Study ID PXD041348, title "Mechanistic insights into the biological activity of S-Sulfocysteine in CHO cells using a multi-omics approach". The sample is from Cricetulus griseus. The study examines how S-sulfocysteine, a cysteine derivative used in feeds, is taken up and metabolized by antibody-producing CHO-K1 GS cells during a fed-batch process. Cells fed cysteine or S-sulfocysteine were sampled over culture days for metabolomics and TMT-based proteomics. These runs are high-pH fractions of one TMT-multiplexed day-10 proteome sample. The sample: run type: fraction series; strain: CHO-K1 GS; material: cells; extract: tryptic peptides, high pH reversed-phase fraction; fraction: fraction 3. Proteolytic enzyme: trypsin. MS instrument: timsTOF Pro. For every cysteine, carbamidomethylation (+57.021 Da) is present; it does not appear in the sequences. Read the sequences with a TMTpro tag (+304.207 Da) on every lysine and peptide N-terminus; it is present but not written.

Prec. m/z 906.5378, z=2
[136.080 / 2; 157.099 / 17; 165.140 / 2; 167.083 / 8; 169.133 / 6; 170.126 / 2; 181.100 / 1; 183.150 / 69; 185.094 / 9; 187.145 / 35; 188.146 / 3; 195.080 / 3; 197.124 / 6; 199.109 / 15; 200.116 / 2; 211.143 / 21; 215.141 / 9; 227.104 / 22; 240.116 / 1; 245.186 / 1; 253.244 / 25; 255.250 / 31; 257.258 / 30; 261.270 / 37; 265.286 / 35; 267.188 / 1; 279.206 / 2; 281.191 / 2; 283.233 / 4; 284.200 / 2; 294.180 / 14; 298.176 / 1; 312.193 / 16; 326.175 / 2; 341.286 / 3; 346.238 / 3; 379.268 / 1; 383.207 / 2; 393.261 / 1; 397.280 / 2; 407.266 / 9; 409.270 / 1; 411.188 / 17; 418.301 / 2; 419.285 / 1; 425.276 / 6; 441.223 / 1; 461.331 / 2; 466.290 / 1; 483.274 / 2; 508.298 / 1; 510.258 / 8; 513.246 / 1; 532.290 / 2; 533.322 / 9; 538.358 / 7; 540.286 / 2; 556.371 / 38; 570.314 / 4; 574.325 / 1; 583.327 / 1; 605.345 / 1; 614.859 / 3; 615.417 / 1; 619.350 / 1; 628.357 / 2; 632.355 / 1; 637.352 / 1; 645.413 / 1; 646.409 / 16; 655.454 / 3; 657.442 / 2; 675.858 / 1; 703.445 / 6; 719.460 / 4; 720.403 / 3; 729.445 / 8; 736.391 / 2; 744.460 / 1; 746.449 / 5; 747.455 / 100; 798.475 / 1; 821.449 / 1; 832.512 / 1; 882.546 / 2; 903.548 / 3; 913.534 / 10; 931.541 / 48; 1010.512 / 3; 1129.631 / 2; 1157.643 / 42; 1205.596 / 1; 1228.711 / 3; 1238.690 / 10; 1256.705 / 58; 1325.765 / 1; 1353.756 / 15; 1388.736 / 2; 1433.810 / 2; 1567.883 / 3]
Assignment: LDLTPSPEVPLTIL
Probability: 0.99
Explained intensity: 47%; Backbone bonds with an ion: 10 of 13; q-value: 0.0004; From protein: Legumain (Lgmn, G3I1H5); Residues: 307-320; Species: Cricetulus griseus; Neutral mass: 1811.061 Da; Residues whose order the peaks leave open: P5-S6, P7-E8
Marked peaks:
245.186,y2
294.180,int(LTP-H2O)
312.193,int(LTP)
346.238,y3
411.188,int(PSPE)
418.301,b1
425.276,int(PLTI)
510.258,int(PSPEV)
533.322,b2
538.358,y5-H2O
556.371,y5
637.352,int(PEVPLT)
646.409,b3
719.460,a4
729.445,b4-H2O
747.455,b4
903.548,a6
913.534,b6-H2O
931.541,b6
1157.643,b8
1228.711,a9
1238.690,b9-H2O
1256.705,b9
1325.765,a10
1353.756,b10
1567.883,b12